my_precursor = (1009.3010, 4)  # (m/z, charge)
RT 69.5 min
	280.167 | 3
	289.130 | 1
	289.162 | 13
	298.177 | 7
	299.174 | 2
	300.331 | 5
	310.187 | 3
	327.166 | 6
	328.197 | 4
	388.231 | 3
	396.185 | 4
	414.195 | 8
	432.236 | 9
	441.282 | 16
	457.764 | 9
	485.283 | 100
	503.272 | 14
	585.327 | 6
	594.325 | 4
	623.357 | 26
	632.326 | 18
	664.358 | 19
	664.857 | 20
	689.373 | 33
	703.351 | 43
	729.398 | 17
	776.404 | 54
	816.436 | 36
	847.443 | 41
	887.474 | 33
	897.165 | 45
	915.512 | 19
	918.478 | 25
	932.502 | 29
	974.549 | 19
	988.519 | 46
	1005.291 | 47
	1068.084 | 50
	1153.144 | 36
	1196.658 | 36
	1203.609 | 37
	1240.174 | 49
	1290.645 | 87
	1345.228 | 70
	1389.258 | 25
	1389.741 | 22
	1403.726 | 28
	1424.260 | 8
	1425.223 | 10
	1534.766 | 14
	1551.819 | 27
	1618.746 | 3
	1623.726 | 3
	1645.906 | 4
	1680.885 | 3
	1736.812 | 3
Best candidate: QAKLPHASVPSAASPLSSGLTSFTLKPDGTRVLPNFVSR (very likely)
Modifications: none
Elemental formula: C180H293N51O54
Theoretical neutral mass: 4033.1749 Da
Intensity explained: 40%
Cleavages seen: 11 of 38
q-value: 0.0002
Measured neutral mass: 4033.175 Da
Residues whose order the peaks leave open: Q1-K3, P5-V9, P10-A12, A13-S14, P15-L16, G19-L20, T21-K26, P27-D28, G29-R39
Fragment matches: 280.167 -> int SPL-H2O, 298.177 -> int SPL, 310.187 -> b3-H2O, 327.166 -> int PSAA, 328.197 -> b3, 414.195 -> int PSAAS, 441.282 -> b4, 457.764 -> b9-H2O++, 585.327 -> b12-H2O++, 594.325 -> b12++, 623.357 -> y11++, 664.358 -> b14-H2O++, 664.857 -> b14-NH3++, 729.398 -> y13++, 816.436 -> b8-NH3, 897.165 -> y25+++, 915.512 -> b9-NH3, 1068.084 -> y19++, 1153.144 -> y21++, 1196.658 -> y22++, 1240.174 -> y23++, 1345.228 -> y25++, 1424.260 -> y27++, 1551.819 -> y30++

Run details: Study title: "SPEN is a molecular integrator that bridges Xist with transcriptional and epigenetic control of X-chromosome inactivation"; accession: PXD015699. The sample analysed here came from Mus musculus. The sample: material: nuclear extract; extract: GFP-trap immunoprecipitate. Digestion was done with trypsin. Tandem mass spectra were obtained on Q Exactive HF-X by means of HCD fragmentation.